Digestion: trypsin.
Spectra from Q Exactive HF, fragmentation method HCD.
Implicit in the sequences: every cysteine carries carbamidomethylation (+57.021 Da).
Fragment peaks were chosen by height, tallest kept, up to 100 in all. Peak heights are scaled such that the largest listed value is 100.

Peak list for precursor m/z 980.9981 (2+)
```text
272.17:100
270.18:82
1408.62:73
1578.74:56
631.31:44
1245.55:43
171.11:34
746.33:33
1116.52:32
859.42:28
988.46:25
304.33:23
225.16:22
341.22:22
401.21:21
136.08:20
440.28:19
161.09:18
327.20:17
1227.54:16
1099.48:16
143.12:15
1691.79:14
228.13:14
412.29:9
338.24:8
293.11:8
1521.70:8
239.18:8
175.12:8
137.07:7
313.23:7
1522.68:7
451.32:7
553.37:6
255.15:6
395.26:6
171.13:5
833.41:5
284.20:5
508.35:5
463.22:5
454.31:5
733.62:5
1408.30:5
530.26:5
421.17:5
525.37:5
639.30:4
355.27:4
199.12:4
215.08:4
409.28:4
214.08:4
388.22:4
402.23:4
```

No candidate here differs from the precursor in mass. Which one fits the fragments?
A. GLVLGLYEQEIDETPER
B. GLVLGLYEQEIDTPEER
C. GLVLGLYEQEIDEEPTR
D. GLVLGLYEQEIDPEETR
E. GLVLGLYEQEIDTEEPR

The answer is E. Match counts for b and y ions: 16 for A, 16 for B, 15 for C, 15 for D and 18 for E.

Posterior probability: 0.99
What each peak is: y_2 (272.17) | b_3 (270.18) | y_11 (1408.62) | y_13 (1578.74) | y_5 (631.31) | y_10 (1245.55) | b_2 (171.11) | y_6 (746.33) | y_9 (1116.52) | y_7 (859.42) | y_8 (988.46) | y_3 (401.21) | immonium Y (136.08) | b_5 (440.28) | y_10-18 (1227.54) | y_9-17 (1099.48) | a_2 (143.12) | y_14 (1691.79) | a_5 (412.29) | int. YE (293.11) | y_12 (1521.70) | y_1 (175.12) | b_6 (553.37) | y_2-17 (255.15) | int. GLYE (463.22) | y_4 (530.26) | int. YEQ (421.17) | a_6 (525.37)